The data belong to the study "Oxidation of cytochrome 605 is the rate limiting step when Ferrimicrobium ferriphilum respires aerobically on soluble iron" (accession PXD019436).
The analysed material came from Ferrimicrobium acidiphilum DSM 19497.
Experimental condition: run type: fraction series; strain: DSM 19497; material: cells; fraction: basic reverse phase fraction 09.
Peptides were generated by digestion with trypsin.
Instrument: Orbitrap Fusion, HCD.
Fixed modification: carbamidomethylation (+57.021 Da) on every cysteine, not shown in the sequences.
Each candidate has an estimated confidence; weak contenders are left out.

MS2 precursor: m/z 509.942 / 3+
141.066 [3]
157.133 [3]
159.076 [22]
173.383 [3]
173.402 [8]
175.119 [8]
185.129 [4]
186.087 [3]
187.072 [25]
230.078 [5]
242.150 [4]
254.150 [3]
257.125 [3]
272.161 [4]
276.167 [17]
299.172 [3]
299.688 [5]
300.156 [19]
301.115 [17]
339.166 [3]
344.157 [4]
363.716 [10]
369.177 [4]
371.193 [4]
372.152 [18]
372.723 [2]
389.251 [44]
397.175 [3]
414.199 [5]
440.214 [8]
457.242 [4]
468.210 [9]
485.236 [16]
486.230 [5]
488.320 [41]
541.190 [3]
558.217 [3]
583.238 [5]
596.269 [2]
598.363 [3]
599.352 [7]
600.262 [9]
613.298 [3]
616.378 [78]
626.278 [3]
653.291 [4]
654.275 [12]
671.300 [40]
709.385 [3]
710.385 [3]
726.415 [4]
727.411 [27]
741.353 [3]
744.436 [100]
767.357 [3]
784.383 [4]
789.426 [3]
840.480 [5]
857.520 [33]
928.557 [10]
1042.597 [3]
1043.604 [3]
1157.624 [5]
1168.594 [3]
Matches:
1. DAIADNALQQVLTR [0.99]
Calculated mass: 1526.8053 Da
Intensity explained: 86%
Protein match: Isocitrate dehydrogenase [NADP] (icd2, A0A0D8FUQ2)
Residues: 259-272
Protein's organism: Ferrimicrobium acidiphilum
Precursor neutral mass: 1526.804 Da
Order taken from the database: D1-A2
Peak assignments: int(AI-CO) (157.133) | a2 (159.076) | y1 (175.119) | int(AI) (185.129) | int(NA) (186.087) | b2 (187.072) | int(DN) (230.078) | int(LQ) (242.150) | int(QQ) (257.125) | a3 (272.161) | y2 (276.167) | int(NAL) (299.172) | y5-H2O^2 (299.688) | b3 (300.156) | int(ADN) (301.115) | y6-H2O^2 (363.716) | b4 (371.193) | int(ADNA) (372.152) | y6^2 (372.723) | y3 (389.251) | int(IADN) (414.199) | b5-H2O (468.210) | y4 (488.320) | b6-NH3 (583.238) | y5-H2O (598.363) | y5-NH3 (599.352) | b6 (600.262) | y5 (616.378) | b7-H2O (653.291) | b7-NH3 (654.275) | b7 (671.300) | y6-NH3 (727.411) | y6 (744.436) | b8-NH3 (767.357) | b8 (784.383) | y7 (857.520) | y8 (928.557) | y9 (1042.597) | y9 M+1 (1043.604) | y10 (1157.624)